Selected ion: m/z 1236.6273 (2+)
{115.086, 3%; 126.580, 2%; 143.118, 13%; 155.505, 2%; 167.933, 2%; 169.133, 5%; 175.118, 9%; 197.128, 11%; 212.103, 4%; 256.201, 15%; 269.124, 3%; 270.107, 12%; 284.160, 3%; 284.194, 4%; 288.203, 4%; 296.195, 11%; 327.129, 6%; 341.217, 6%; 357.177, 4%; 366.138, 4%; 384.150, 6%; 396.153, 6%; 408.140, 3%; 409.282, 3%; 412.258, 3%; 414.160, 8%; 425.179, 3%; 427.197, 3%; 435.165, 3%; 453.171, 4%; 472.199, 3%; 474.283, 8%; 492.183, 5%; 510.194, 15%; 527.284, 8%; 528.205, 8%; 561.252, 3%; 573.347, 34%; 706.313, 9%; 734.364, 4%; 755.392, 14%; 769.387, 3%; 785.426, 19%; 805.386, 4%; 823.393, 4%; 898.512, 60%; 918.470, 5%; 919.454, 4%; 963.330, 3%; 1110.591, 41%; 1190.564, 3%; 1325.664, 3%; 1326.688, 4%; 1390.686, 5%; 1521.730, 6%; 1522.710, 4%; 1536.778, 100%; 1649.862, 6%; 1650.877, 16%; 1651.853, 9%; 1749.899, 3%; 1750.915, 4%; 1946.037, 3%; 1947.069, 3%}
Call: GGPGDGSPVVLPNSQPDLPDVWLR, probability 0.98
Modifications: none; Formula: C110H170N30O35; Monoisotopic mass: 2471.2445 Da; Mass error: -1.8 ppm; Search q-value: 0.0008; Neutral mass: 2471.240 Da; Stretches of unproven order: G1-P3, G6-S7, P8-V10, P12-N13, S14-Q15, P16-D17, P19-D20
Fragment assignments: 169.133 (PV-CO internal); 175.118 (y1); 197.128 (PV internal); 212.103 (b3); 269.124 (b4); 270.107 (PGD internal); 284.160 (SPV internal); 288.203 (y2); 296.195 (PVV internal); 327.129 (GPGD internal); 366.138 (b5-H2O); 384.150 (b5); 409.282 (PVVL internal); 414.160 (PGDGS internal); 474.283 (y3); 510.194 (b7-H2O); 528.205 (b7); 573.347 (y4); 706.313 (b9-H2O); 785.426 (y6); 805.386 (b10-H2O); 823.393 (b10); 898.512 (y7); 918.470 (b11-H2O); 1110.591 (y9); 1325.664 (y11); 1536.778 (y13); 1649.862 (y14)

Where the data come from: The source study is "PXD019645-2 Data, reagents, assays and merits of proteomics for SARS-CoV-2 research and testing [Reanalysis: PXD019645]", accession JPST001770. Peptides were generated by digestion with trypsin. Instrument | Orbitrap Fusion Lumos.